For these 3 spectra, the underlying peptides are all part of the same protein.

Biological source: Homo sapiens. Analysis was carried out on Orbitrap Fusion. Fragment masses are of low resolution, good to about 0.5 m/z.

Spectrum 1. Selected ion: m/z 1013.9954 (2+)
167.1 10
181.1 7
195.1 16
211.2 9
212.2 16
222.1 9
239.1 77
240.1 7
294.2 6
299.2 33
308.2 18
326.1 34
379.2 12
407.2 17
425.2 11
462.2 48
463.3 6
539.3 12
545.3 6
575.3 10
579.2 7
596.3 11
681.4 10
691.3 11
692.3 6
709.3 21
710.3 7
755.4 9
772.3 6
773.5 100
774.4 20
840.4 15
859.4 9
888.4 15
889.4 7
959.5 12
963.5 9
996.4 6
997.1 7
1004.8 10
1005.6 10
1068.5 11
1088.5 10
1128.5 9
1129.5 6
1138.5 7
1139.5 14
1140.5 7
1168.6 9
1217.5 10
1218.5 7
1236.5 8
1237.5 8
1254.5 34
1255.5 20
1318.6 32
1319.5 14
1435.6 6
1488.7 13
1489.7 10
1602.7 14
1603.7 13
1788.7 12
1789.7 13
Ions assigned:
m/z 212.2: y2
m/z 299.2: y3
m/z 462.2: y4
m/z 575.3: y5
m/z 773.5: y7
m/z 888.4: y8
m/z 959.5: y9
m/z 1088.5: y10
m/z 1217.5: y11
m/z 1318.6: y12
m/z 1488.7: y14
m/z 1602.7: y15
m/z 1788.7: y17
m/z 963.5: y18 2+
m/z 239.1: b2
m/z 326.1: b3
m/z 425.2: b4
m/z 539.3: b5
m/z 596.3: b6
m/z 709.3: b7
m/z 1068.5: b10
m/z 1139.5: b11
m/z 1254.5: b12
m/z 195.1: y2-NH3
m/z 755.4: y7-H2O
m/z 222.1: b2-NH3
m/z 308.2: b3-H2O
m/z 407.2: b4-H2O
m/z 579.2: b6-NH3
m/z 691.3: b7-H2O
m/z 1236.5: b12-H2O
m/z 1237.5: b12-NH3
m/z 1435.6: b14-NH3
m/z 211.2: a2
m/z 681.4: a7
m/z 1004.8: precursor-H2O 2+
m/z 463.3: y4 M+1
m/z 710.3: b7 M+1
m/z 774.4: y7 M+1
m/z 889.4: y8 M+1
m/z 1140.5: b11 M+1
m/z 1218.5: y11 M+1
m/z 1255.5: b12 M+1
m/z 1319.5: y12 M+1
m/z 1489.7: y14 M+1
m/z 1603.7: y15 M+1
m/z 1789.7: y17 M+1
First choice: THSVNGITEEADPTIYSGK(+8) (prob. 99%)

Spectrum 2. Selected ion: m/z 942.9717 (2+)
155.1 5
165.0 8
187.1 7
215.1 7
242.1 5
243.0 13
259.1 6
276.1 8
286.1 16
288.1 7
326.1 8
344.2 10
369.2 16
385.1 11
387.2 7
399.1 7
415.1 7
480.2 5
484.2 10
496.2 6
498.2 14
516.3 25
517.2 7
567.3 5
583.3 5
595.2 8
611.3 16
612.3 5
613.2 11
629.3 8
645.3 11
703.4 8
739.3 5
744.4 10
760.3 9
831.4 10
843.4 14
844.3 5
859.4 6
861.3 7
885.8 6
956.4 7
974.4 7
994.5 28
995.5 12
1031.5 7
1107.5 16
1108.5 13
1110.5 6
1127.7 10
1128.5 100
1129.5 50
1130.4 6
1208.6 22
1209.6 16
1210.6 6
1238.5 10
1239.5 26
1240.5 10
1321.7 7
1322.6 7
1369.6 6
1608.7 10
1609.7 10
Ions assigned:
m/z 369.2: y3
m/z 645.3: y5
m/z 744.4: y6
m/z 859.4: y7
m/z 974.4: y8
m/z 1031.5: y9
m/z 1128.5: y10
m/z 286.1: b3
m/z 415.1: b4
m/z 629.3: b6
m/z 956.4: y8-H2O
m/z 1110.5: y10-H2O
m/z 1238.5: y11-H2O
m/z 1239.5: y11-NH3
m/z 498.2: b5-H2O
m/z 611.3: b6-H2O
m/z 739.3: b7-H2O
m/z 387.2: a4
m/z 516.3: y4 or b5
m/z 612.3: b6-H2O M+1
m/z 1129.5: y10 M+1
First choice: GDLETLQPGDDVEFTIK(+8) (prob. 99%)

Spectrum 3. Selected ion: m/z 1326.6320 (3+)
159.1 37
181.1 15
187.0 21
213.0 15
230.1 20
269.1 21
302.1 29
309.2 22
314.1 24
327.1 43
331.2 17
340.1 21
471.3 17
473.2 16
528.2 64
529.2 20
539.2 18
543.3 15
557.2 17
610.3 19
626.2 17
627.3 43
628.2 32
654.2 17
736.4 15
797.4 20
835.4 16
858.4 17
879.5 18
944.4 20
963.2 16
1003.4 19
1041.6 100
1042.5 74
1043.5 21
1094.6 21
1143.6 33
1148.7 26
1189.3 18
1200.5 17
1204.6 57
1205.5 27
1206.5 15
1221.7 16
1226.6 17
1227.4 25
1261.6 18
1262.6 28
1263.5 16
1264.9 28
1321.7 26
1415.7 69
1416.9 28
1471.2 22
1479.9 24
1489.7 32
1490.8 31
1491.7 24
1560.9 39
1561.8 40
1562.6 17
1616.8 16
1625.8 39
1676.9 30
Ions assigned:
m/z 269.1: y2
m/z 340.1: y3
m/z 471.3: y4
m/z 528.2: y5
m/z 627.3: y6
m/z 314.1: y6 2+
m/z 797.4: y8
m/z 944.4: y9
m/z 1041.6: y10
m/z 1204.6: y11
m/z 1489.7: y14
m/z 1625.8: y15
m/z 1143.6: y21 2+
m/z 1200.5: y22 2+
m/z 1321.7: y24 2+
m/z 1560.9: y28 2+
m/z 1226.6: y33 3+
m/z 187.0: b2
m/z 302.1: b3
m/z 858.4: b8
m/z 1003.4: b9-H2O
m/z 1189.3: b11-NH3
m/z 159.1: a2
m/z 610.3: b6-H2O or y6-NH3
m/z 529.2: y5 M+1
m/z 1042.5: y10 M+1
m/z 1205.5: y11 M+1
m/z 1490.8: y14 M+1
First choice: SVDPTQTEYQGMIEIVEEGDMK(+8)GEVYPFGIVGMANK(+8) (prob. 99%)

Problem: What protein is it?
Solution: Cold shock domain-containing protein E1 (CSDE1, O75534).

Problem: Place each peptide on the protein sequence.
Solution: GDLETLQPGDDVEFTIK (218-234), THSVNGITEEADPTIYSGK (582-600), SVDPTQTEYQGMIEIVEEGDMKGEVYPFGIVGMANK (607-642).

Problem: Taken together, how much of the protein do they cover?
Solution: 9% (72 of 798 residues).